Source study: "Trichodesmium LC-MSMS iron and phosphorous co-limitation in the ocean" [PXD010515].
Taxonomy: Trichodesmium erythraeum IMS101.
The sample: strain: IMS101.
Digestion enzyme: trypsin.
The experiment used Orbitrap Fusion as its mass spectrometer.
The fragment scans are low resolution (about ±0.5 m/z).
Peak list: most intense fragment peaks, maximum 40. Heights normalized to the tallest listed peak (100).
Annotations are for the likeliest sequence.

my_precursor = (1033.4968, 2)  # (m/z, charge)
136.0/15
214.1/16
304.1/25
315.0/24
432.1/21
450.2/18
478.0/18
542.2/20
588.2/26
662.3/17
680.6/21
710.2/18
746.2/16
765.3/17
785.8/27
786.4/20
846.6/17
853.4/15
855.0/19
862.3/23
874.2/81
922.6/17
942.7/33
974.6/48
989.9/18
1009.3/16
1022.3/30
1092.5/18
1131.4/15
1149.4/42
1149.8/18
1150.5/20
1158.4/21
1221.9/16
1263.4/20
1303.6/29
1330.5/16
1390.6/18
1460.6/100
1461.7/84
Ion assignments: 136.0 = immonium Y | 304.1 = y2 | 315.0 = b4 | 432.1 = y3 | 450.2 = a5 | 478.0 = b5 | 588.2 = b6-H2O | 785.8 = y14-H2O^2+ | 862.3 = y7 | 974.6 = b10 | 989.9 = y18^2+ | 1092.5 = y9 | 1131.4 = y10-H2O | 1149.4 = y10 | 1460.6 = y13 | 1461.7 = y13 13C
Interpretation: SAVGYQPTLGTEMGELQER (high, 99%)
Elemental formula: C87H140N24O32S
Theoretical neutral mass: 2064.9786 Da
Precursor mass error: +0.2 ppm
Bond coverage: 9 of 18
Protein match: ATP synthase subunit beta (atpD, Q10Z38)
Position in protein: 284-302
Measured neutral mass: 2064.979 Da